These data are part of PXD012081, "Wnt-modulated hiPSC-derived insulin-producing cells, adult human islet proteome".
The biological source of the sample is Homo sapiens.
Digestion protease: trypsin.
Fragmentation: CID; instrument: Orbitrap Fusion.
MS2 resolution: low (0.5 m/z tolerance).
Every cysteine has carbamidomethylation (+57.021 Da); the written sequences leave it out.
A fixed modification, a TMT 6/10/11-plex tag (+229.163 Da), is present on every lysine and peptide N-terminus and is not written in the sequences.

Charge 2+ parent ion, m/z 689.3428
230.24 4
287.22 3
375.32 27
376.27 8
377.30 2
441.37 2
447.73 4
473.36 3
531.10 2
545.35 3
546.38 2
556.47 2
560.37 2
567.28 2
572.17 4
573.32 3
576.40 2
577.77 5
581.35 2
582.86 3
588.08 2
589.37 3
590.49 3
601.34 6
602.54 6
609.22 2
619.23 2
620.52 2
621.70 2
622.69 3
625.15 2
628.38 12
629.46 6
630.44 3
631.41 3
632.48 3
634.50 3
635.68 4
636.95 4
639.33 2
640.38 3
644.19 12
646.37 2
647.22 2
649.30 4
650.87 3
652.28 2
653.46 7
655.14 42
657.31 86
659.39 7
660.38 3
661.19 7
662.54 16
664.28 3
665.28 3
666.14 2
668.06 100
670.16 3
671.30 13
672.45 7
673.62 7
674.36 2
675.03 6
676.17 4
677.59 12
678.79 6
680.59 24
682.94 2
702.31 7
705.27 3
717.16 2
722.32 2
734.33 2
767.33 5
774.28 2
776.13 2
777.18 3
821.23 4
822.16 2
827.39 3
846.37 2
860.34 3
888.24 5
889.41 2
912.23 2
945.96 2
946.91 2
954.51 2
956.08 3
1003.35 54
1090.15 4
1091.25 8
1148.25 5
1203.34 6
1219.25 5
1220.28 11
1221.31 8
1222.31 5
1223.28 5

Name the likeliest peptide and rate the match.
GPGCTWDSLR (prob. 99%)

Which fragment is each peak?
1003.35 -> b7 | 375.32 -> y3 | 680.59 -> precursor-H2O++ | 376.27 -> y3 13C | 1091.25 -> y9 | 702.31 -> b5 | 1203.34 -> b9 | 601.34 -> b4 | 888.24 -> b6 | 287.22 -> b1 | 889.41 -> b6 13C

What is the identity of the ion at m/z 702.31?
m/z 702.31 is due to b5, that is, the first 5 residues (GPGCT), charge 1+.

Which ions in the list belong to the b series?
b1, b4, b5, b6, b7 and b9.